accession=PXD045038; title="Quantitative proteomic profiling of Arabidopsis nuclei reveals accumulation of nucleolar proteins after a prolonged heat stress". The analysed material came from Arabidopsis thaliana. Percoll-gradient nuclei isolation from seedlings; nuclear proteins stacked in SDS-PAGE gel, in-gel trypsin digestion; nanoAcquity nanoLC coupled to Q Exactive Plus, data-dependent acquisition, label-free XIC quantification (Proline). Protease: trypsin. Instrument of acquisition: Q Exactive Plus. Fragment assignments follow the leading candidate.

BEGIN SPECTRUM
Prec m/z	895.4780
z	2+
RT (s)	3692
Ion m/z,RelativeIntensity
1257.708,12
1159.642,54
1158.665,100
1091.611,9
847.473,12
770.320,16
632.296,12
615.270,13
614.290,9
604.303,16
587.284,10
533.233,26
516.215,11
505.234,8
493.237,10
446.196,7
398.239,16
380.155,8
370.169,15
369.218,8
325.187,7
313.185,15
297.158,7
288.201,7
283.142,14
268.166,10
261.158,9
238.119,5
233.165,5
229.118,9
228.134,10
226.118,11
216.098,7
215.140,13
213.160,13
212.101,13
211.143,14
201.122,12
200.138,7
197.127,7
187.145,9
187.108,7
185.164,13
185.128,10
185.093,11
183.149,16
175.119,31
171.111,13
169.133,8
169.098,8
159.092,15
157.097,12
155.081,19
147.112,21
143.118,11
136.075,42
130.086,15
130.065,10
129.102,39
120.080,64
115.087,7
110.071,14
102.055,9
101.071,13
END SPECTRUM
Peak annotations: 120.08 is immonium F | 136.08 is immonium Y | 157.10 is a2 | 175.12 is y1 | 185.09 is b2 | 228.13 is a3 | 238.12 is b3-H2O | 283.14 is int. PAN | 370.17 is b4 | 516.22 is b5-NH3 | 533.23 is b5 | 604.30 is a6 | 614.29 is b6-H2O | 615.27 is b6-NH3 | 632.30 is b6 | 847.47 is y7 | 1158.67 is y10 | 1257.71 is y11
Best candidate: SPANYVPLTPISFLDR (0.90)
Calculated monoisotopic mass: 1788.9410 Da
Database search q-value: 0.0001
Measured neutral mass: 1788.941 Da
Order not fixed by the main ion series: S1-P2, A3-N4, P7-T9, P10-D15